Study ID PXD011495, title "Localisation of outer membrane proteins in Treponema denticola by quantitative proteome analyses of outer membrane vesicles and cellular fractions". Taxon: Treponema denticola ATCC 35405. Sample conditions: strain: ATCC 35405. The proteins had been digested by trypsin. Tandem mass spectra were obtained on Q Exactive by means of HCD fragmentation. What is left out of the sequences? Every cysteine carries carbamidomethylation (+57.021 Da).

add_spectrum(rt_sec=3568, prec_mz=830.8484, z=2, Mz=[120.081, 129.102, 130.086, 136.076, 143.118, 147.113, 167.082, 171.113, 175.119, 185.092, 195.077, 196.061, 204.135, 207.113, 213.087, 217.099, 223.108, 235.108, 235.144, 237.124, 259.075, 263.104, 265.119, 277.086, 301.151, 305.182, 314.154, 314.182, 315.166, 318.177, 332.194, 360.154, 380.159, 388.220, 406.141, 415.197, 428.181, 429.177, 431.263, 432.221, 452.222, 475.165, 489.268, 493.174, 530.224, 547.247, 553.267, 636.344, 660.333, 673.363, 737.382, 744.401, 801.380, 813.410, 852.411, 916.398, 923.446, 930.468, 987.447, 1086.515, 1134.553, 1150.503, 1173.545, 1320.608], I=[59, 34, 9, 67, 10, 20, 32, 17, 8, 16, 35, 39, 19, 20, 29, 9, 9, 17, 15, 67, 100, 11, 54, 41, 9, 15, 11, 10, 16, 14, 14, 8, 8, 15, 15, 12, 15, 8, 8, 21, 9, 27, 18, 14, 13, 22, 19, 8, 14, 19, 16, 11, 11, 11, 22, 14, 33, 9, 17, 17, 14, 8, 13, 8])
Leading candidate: EM[Oxidation]FSYADTFTM[Oxidation]SAK, probability 0.99
Modifications: oxidation on M2 and oxidation on M11; Elemental formula: C72H105N15O26S2; Calculated monoisotopic mass: 1659.6797 Da; Matched intensity: 48%; Cleavages seen: 9 of 13; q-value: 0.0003; Protein match: Tryptophanase (tnaA, Q73R41); Residues: 244-257; Observed mass: 1659.682 Da; Order not fixed by the main ion series: E1-M2, F3-S4, T8-F9, S12-A13
Peak labels: 120.08: imm F, 129.10: y1-H2O, 130.09: y1-NH3, 136.08: imm Y, 147.11: y1, 213.09: b2-CH4SO, 259.08: b2-H2O, 277.09: b2, 305.18: y3, 360.15: b3-CH4SO, 388.22: y4-CH4SO, 406.14: b3-H2O, 452.22: y4, 489.27: y5-CH4SO, 493.17: b4-H2O, 553.27: y5, 737.38: y7-CH4SO, 801.38: y7, 852.41: y8-CH4SO, 916.40: y8, 923.45: y9-CH4SO, 987.45: y9, 1086.52: y10-CH4SO, 1150.50: y10, 1173.55: y11-CH4SO, 1320.61: y12-CH4SO